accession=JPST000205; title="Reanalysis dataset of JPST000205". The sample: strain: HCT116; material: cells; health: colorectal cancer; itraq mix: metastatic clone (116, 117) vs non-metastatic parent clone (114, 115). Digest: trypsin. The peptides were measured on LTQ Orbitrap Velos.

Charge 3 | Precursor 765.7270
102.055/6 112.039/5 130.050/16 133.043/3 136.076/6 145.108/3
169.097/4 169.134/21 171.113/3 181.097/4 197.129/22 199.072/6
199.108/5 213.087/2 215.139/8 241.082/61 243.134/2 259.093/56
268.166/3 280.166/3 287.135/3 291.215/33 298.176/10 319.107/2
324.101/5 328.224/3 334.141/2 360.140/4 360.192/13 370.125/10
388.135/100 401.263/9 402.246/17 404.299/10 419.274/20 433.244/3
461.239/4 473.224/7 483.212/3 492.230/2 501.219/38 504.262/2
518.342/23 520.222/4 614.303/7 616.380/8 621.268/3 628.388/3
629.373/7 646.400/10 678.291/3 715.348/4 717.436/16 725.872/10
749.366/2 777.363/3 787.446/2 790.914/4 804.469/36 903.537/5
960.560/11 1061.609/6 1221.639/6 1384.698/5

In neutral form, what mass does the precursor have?
Take the m/z, subtract 1.00728, multiply what remains by 3, and you get 2294.159 Da.

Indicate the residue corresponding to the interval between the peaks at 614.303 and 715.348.
Gap of 101.045 observed, consistent with residue mass 101.048 for threonine (T).

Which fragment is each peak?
{"y1": 291.215, "y2": 419.274, "y3": 518.342, "y4": 646.400, "y5": 717.436, "y6": 804.469, "y7": 903.537, "y8": 960.560, "y9": 1061.609, "y10": 1221.639, "y11": 1384.698, "y13++": 790.914, "b1": 130.050, "b2": 259.093, "b3": 388.135, "b4": 501.219, "b5": 614.303, "b6": 715.348, "y2-H2O": 401.263, "y2-NH3": 402.246, "y4-H2O": 628.388, "y4-NH3": 629.373, "y6-NH3": 787.446, "b2-H2O": 241.082, "b3-H2O": 370.125, "b4-H2O": 483.212, "a1": 102.055, "a3": 360.140, "a4": 473.224, "int(PV-CO)": 169.134, "int(TP-CO)": 171.113, "int(TP-H2O)": 181.097, "int(PV)": 197.129, "int(TP)": 199.108, "int(IT)": 215.139, "int(EI)": 243.134, "int(TPV-H2O)": 280.166, "int(SAQ)": 287.135, "int(TPV)": 298.176, "int(C(cam)TG)": 319.107, "int(YC(cam))": 324.101, "int(IIT)": 328.224, "int(PVY)": 360.192, "int(TPVY)": 461.239, "int(PVYC(cam))": 520.222, "int(PVYC(cam)T)": 621.268, "int(PVYC(cam)TG)": 678.291, "imm(C(cam))": 133.043, "imm(Y)": 136.076, "intact tag": 145.108}

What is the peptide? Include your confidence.
(ac)-SEEIITPVYC(cam)TGVSAQVQK(itraq4)
Match confidence: firm, 99%